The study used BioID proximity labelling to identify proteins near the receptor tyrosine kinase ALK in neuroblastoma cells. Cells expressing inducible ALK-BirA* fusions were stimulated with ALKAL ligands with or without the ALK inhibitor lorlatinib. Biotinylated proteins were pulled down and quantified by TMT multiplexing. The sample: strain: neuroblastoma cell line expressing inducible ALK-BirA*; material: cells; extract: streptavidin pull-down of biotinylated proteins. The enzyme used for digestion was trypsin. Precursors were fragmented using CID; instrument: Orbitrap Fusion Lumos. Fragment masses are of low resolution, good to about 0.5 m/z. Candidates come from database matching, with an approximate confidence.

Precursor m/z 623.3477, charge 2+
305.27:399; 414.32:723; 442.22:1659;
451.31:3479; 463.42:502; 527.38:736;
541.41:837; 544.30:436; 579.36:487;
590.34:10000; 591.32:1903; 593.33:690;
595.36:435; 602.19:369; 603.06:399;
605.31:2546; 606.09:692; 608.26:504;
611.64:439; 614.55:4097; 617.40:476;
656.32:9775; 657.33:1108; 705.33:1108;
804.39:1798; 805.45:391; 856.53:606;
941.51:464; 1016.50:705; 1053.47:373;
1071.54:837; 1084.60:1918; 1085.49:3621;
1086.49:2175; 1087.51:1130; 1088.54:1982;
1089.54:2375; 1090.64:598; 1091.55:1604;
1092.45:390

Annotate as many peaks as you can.
y_5 = 590.34, b_3 = 656.32, precursor-H2O 2+ = 614.55, y_5 isotope = 591.32, y_7 = 804.39, b_1 = 442.22, b_3 isotope = 657.33, y_6 = 705.33, b_7 = 1071.54, b_2 = 541.41, a_1 = 414.32, b_5 = 856.53, y_7 isotope = 805.45, b_7-H2O = 1053.47

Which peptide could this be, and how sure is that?
(tmtpro)-HVDSLSQR - confident, 98%

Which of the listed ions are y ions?
y5, y6 and y7.

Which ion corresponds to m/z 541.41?
That peak, m/z 541.41, is b_2: the first 2 residues (HV), charge 1+.

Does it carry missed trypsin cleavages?
No, none.